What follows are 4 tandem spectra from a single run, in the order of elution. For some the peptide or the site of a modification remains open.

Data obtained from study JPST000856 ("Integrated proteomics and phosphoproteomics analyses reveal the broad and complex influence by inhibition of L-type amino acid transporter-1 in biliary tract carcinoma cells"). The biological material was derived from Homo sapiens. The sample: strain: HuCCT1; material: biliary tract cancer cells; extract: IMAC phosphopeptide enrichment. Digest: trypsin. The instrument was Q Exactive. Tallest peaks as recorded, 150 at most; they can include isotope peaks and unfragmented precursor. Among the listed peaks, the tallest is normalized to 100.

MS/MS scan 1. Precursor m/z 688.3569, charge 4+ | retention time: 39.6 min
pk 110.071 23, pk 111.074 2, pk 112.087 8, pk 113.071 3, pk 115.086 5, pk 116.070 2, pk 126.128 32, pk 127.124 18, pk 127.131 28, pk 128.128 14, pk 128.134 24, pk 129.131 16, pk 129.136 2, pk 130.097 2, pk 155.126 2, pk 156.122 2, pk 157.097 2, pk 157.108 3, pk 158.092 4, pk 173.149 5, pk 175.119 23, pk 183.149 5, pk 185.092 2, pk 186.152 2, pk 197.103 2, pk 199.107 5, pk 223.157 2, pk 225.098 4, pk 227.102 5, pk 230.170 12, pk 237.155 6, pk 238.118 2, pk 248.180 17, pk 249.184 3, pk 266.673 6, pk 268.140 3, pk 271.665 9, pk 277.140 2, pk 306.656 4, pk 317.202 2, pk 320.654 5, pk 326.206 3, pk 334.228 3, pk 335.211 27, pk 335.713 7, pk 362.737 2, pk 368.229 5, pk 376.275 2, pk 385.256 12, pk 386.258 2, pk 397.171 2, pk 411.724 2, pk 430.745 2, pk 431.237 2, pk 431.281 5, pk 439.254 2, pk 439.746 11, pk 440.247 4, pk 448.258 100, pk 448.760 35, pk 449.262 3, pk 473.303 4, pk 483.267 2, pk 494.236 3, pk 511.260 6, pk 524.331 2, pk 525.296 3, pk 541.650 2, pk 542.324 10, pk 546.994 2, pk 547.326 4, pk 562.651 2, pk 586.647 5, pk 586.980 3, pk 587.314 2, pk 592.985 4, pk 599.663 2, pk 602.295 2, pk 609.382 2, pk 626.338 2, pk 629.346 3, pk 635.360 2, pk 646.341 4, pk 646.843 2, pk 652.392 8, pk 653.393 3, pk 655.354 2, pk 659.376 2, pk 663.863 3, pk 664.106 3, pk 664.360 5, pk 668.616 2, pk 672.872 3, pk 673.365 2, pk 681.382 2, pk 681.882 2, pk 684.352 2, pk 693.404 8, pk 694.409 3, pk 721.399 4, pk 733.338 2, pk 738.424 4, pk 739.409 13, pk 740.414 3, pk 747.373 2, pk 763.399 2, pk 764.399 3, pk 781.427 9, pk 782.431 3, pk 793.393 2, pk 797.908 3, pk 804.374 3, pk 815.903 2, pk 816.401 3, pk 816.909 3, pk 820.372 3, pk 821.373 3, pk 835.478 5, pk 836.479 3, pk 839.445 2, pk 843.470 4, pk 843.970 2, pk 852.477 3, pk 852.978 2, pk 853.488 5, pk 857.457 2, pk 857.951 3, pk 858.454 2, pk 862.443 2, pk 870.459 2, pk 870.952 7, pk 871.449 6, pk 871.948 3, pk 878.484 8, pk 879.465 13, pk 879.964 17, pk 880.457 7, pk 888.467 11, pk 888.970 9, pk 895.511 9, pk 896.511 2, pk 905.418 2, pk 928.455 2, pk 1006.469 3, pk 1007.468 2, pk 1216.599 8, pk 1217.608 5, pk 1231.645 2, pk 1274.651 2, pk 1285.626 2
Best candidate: (tmt)-SRS(ph)PITTNHRPSPDPEQRPLR (confidence 99%)
Precursor mass error: +0.3 ppm
Taxon: Homo sapiens
Order not shown by the fragments: P4-H9, P11-D14, P15-E16, Q17-R18, P19-L20
Fragment annotation: 110.07: immonium H; 111.07: immonium H isotope; 112.09: immonium R-NH3; 126.13: tag reporter; 127.12: tag reporter; 127.13: tag reporter; 128.13: tag reporter; 128.13: tag reporter; 129.13: tag reporter; 129.14: tag reporter; 157.10: internal PS-CO; 157.11: y1-H2O; 158.09: y1-NH3; 175.12: y1; 185.09: internal PS; 199.11: internal PE-CO; 227.10: internal PE; 230.17: tag ion; 237.16: b2^2+; 271.67: b3-H3PO4^2+; 317.20: b1; 320.65: b3^2+; 335.21: y5^2+; 335.71: y5^2+ isotope; 368.23: y3-NH3; 385.26: y3; 386.26: y3 isotope; 397.17: internal PSPD; 439.25: y7-H2O^2+; 439.75: y7-NH3^2+; 440.25: y7-NH3^2+ isotope; 448.26: y7^2+; 448.76: y7^2+ isotope; 449.26: y7^2+ 2nd isotope; 473.30: b2; 483.27: y12^3+; 511.26: internal PEQR; 524.33: y4-NH3; 542.32: b3-H3PO4; 646.34: y11^2+; 646.84: y11^2+ isotope; 652.39: y5-NH3; 653.39: y5-NH3 isotope; 663.86: prec-H3PO4^4+; 681.38: b10-H3PO4^2+; 681.88: b10-H3PO4^2+ isotope; 721.40: internal PEQRPL; 781.43: y6-NH3; 782.43: y6-NH3 isotope; 878.48: y7-NH3; 879.47: b14-H3PO4^2+; 879.96: b14-H3PO4^2+ isotope; 895.51: y7; 896.51: y7 isotope; 928.46: b14^2+; 1274.65: y11-NH3; 1285.63: b9-H2O

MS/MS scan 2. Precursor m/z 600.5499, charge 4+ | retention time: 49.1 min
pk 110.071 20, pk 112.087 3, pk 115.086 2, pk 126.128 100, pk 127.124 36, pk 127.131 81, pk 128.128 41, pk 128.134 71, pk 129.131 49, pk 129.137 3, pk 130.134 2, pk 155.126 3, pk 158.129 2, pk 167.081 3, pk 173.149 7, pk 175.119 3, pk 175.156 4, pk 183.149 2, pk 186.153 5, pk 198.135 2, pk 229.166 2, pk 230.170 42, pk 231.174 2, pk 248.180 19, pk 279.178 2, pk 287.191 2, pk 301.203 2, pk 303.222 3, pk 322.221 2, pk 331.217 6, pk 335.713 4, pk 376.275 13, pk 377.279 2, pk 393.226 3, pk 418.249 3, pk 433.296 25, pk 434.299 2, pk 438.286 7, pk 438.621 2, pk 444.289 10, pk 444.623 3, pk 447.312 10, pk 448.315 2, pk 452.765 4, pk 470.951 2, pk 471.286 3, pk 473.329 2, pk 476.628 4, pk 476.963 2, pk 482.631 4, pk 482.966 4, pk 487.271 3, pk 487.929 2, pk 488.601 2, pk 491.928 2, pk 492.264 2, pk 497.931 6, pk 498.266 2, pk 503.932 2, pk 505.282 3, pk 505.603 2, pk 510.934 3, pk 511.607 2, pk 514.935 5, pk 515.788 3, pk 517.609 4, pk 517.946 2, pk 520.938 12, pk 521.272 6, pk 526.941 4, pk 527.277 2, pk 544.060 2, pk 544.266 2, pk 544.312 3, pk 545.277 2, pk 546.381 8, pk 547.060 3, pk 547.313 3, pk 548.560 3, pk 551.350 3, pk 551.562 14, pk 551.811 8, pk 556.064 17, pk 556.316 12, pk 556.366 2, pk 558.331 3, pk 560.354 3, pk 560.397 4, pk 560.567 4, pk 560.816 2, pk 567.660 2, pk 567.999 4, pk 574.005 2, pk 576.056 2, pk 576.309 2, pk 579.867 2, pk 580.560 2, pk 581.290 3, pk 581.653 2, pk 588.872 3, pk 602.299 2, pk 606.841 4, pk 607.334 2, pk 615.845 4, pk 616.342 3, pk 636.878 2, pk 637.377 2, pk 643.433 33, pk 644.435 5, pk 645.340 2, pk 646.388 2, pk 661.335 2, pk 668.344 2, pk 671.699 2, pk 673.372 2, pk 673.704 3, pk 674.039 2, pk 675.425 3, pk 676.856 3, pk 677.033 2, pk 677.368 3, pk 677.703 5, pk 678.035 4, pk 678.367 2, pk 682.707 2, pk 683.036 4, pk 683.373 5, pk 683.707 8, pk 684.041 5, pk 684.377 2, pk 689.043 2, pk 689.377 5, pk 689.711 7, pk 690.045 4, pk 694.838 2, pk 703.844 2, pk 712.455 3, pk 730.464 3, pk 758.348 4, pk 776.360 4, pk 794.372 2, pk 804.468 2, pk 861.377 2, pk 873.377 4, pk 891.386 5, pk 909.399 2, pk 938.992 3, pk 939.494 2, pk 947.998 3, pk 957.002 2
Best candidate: (tmt)-TSSSSDDS(ph)K(tmt)RS(ph)PLGK(tmt) (confidence 75%) / (tmt)-TSSSS(ph)DDSK(tmt)RS(ph)PLGK(tmt) (confidence 10%) / (tmt)-TSSS(ph)SDDSK(tmt)RS(ph)PLGK(tmt) (confidence 5%)
Taxon: Homo sapiens
Fragment annotation, taking the likeliest candidate: 112.09: immonium R-NH3; 126.13: tag reporter; 127.12: tag reporter; 127.13: tag reporter; 128.13: tag reporter; 128.13: tag reporter; 129.13: tag reporter; 129.14: tag reporter; 130.13: tag reporter; 230.17: tag ion; 231.17: tag ion isotope; 303.22: a1; 322.22: y4^2+; 331.22: b1; 376.28: y1; 377.28: y1 isotope; 418.25: b2; 433.30: y2; 434.30: y2 isotope; 487.27: b3-H2O; 505.28: b3; 546.38: y3; 576.06: prec-H3PO4^4+; 576.31: prec-H3PO4^4+ isotope; 643.43: y4; 644.44: y4 isotope; 661.34: b5-H2O; 668.34: b9-H3PO4^2+; 712.46: y5-H3PO4; 776.36: b6-H2O; 794.37: b6; 891.39: b7-H2O; 909.40: b7

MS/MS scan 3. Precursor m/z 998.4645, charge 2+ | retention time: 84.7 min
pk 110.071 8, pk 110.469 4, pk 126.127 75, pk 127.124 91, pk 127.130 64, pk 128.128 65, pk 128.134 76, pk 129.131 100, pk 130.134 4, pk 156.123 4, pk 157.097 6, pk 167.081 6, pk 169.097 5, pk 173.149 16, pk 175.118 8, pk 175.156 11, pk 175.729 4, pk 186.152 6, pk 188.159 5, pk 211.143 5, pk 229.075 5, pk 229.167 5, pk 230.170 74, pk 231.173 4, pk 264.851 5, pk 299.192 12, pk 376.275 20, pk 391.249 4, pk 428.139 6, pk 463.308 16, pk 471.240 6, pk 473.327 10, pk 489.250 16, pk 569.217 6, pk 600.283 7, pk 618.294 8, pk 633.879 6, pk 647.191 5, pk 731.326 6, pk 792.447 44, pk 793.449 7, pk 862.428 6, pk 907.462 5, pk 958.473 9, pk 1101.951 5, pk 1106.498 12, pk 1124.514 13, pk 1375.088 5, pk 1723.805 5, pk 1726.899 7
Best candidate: (tmt)-S(ph)GDEMIFDPTMSK(tmt) (confidence 99%)
Precursor mass error: +0.4 ppm
Taxon: Homo sapiens
Order not shown by the fragments: S1-D3, E4-D8, P9-M11
Fragment annotation: 126.13: tag reporter; 127.12: tag reporter; 127.13: tag reporter; 128.13: tag reporter; 128.13: tag reporter; 129.13: tag reporter; 130.13: tag reporter; 230.17: tag ion; 231.17: tag ion isotope; 376.28: y1; 463.31: y2; 471.24: b3-H3PO4; 569.22: b3; 600.28: b4-H3PO4; 731.33: b5-H3PO4; 792.45: y5; 793.45: y5 isotope; 1106.50: b8-H3PO4

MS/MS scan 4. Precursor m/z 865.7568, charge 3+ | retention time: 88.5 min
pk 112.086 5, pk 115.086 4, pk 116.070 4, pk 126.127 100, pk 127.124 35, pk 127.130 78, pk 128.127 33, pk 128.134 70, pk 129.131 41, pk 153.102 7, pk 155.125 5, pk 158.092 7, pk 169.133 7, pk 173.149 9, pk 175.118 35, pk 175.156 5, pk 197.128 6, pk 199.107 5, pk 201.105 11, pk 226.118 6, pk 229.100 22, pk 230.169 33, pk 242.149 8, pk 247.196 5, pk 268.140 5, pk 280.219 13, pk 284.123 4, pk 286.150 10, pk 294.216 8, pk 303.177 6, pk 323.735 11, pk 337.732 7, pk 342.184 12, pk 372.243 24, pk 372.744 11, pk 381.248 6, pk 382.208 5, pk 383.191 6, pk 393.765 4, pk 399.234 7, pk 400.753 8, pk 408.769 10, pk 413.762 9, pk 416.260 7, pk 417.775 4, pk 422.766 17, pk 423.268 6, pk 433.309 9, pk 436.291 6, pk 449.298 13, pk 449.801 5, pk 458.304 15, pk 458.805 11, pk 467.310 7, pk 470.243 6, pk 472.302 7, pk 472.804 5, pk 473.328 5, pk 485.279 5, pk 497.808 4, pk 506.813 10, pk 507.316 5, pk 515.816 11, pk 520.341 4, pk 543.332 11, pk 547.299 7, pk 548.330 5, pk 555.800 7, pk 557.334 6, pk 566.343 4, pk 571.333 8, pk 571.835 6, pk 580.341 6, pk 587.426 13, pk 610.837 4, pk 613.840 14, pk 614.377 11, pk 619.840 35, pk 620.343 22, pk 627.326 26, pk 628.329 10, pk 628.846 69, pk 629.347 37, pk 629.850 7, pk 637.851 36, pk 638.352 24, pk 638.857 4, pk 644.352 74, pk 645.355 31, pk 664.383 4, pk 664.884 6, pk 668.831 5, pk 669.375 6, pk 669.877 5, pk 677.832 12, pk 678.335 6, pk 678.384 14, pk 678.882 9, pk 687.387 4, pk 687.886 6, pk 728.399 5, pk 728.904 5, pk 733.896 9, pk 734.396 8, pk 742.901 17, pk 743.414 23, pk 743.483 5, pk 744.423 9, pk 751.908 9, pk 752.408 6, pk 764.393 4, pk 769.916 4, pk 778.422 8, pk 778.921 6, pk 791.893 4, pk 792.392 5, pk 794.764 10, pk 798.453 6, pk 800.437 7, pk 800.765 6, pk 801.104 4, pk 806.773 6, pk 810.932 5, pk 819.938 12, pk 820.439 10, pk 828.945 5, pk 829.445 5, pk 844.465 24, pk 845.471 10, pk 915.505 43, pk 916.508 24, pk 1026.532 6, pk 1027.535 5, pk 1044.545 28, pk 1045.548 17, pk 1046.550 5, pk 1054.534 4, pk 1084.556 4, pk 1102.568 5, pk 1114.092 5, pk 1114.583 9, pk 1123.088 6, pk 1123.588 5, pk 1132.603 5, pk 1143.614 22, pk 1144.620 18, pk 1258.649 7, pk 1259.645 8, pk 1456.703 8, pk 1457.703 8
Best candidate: (tmt)-K(tmt)SS(ph)TVS(ph)EDVEATVPMLQR (confidence 80%) / (tmt)-K(tmt)SST(ph)VS(ph)EDVEATVPMLQR (confidence 15%)
Taxon: Homo sapiens
Fragment annotation, taking the likeliest candidate: 112.09: immonium R-NH3; 126.13: tag reporter; 127.12: tag reporter; 127.13: tag reporter; 128.13: tag reporter; 128.13: tag reporter; 129.13: tag reporter; 158.09: y1-NH3; 175.12: y1; 230.17: tag ion; 286.15: y2-NH3; 294.22: b1^2+; 303.18: y2; 337.73: b2^2+; 342.18: internal PML; 372.24: b3-H3PO4^2+; 372.74: b3-H3PO4^2+ isotope; 399.23: y3-NH3; 416.26: y3; 422.77: b4-H3PO4^2+; 423.27: b4-H3PO4^2+ isotope; 470.24: internal PMLQ; 472.30: b5-H3PO4^2+; 472.80: b5-H3PO4^2+ isotope; 547.30: y4; 555.80: b6-H3PO4^2+; 587.43: b1; 627.33: y5-NH3; 628.33: y5-NH3 isotope; 644.35: y5; 645.36: y5 isotope; 677.83: b8-H3PO4^2+; 678.34: b8-H3PO4^2+ isotope; 743.41: y6; 743.48: b3-H3PO4; 744.42: y6 isotope; 791.89: b10-H3PO4^2+; 792.39: b10-H3PO4^2+ isotope; 844.47: y7; 845.47: y7 isotope; 915.51: y8; 916.51: y8 isotope; 1026.53: y9-H2O; 1027.54: y9-H2O isotope; 1044.55: y9; 1045.55: y9 isotope; 1046.55: y9 2nd isotope; 1143.61: y10; 1144.62: y10 isotope; 1258.65: y11; 1259.65: y11 isotope; 1456.70: y13-H3PO4; 1457.70: y13-H3PO4 isotope